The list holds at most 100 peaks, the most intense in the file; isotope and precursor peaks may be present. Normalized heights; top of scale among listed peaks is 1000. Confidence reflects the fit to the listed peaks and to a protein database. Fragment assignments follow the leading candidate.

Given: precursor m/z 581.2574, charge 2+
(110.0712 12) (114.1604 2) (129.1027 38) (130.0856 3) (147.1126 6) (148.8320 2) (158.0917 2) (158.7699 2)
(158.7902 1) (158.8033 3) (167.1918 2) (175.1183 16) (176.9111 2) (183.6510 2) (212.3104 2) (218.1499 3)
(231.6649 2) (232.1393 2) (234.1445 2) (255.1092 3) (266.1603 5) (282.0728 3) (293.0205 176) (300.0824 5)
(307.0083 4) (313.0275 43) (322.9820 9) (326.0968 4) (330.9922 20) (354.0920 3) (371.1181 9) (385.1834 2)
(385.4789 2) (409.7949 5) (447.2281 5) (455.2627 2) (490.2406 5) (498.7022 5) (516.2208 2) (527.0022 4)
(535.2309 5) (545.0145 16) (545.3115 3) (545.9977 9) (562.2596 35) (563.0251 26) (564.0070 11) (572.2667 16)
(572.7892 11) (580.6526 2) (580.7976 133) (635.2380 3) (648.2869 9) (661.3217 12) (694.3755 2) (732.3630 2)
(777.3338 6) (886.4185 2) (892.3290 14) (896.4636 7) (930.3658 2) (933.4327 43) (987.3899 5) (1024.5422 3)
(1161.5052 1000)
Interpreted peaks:
175.1183  y1 +R
232.1393  y2 +G
648.2869  y7
777.3338  y8 +E
933.4327  y9 +R
385.1834  b3 +(ac)-ADR
930.3658  b9
987.3899  b10 +G
158.0917  y1-NH3
516.2208  y10-NH3(2+)
1161.5052  p
Ranking:
1) (ac)-ADREGGC(cam)AAGR - 60%
Measured neutral mass: 1160.500 Da

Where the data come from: The sample derives from Homo sapiens. Experimental condition: strain: HCT116; material: cells; treatment: DSP crosslinking; extract: immunoprecipitation, on-bead tryptic digest. Proteolysis: trypsin. Source instrument: Q Exactive Plus. Fragment peaks have been charge-reduced to 1+ wherever their charge could be determined.